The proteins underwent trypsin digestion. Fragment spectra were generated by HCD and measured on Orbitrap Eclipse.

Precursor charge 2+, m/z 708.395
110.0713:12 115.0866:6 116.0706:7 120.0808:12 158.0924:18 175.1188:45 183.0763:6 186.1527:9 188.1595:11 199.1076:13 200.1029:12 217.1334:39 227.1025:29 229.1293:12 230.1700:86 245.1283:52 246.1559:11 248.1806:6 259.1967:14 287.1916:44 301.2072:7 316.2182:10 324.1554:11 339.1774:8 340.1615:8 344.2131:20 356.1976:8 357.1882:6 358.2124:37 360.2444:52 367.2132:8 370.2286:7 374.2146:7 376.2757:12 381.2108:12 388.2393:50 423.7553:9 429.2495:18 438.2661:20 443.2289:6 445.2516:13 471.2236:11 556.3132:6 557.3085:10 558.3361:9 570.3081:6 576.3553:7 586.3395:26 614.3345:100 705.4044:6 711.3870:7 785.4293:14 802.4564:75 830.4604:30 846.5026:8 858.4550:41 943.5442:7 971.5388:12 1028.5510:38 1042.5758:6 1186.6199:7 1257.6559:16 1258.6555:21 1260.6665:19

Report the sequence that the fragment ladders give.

With a charge of 2+, the precursor at m/z 708.395 amounts to 1414.775 Da as a neutral molecule.

With water plus a proton (19.018) as the starting point, the y ladder from the C-terminus reads:
y1 175.1188: +156.1010 = R
y2 246.1559: +71.0371 = A
y3 374.2146: +128.0587 = Q
y4 445.2516: +71.0370 = A
y5 558.3361: +113.0845 = L/I
y6 705.4044: +147.0683 = F
y7 802.4564: +97.0520 = P
y9 1028.5510: +226.0946 = perhaps E + P (order unknown)
Spacing between the final y ion and MH+: 387.23 = perhaps A + S, or G + T, after taking off the terminal +229.16 (order unknown)

b series, read from the N-terminus, starting from a proton (1.007):
b1 287.1916: +286.1843 = G with the terminal +229.16
b2 388.2393: +101.0477 = T
b4 614.3345: +226.0952 = perhaps E + P (order unknown)
b5 711.3870: +97.0525 = P
b6 858.4550: +147.0680 = F
b7 971.5388: +113.0838 = L/I
b8 1042.5758: +71.0370 = A
The last b ion falls 355.20 short of MH+ minus water, which corresponds to a stretch that the mass alone does not identify

Together the steps give (tmt)-GT{226.0952}PFLAQAR, with each open stretch written as its mass. L stands for leucine or isoleucine, which have the same mass.

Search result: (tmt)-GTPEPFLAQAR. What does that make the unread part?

226.0952 Da is PE, whose residues add up to 226.095.
Whole peptide: calculated 1414.777 Da, measured 1414.775.

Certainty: secure
Ion assignments: 175.12 [y1]; 246.16 [y2]; 374.21 [y3]; 445.25 [y4]; 558.34 [y5]; 705.40 [y6]; 802.46 [y7]; 1028.55 [y9]; 287.19 [b1]; 388.24 [b2]; 614.33 [b4]; 711.39 [b5]; 858.46 [b6]; 971.54 [b7]; 1042.58 [b8]; 158.09 [y1-17]; 229.13 [y2-17]; 357.19 [y3-17]; 785.43 [y7-17]; 370.23 [b2-18]; 259.20 [a1]; 360.24 [a2]; 586.34 [a4]; 830.46 [a6]; 943.54 [a7]; 199.11 [int TP]; 200.10 [int AQ]; 217.13 [int PF-28]; 227.10 [int PE]; 245.13 [int PF]; 324.16 [int PEP]; 358.21 [int PFL]; 429.25 [int PFLA]; 471.22 [int PEPF]; 557.31 [int PFLAQ]; 120.08 [F immonium]; 230.17 [intact tag]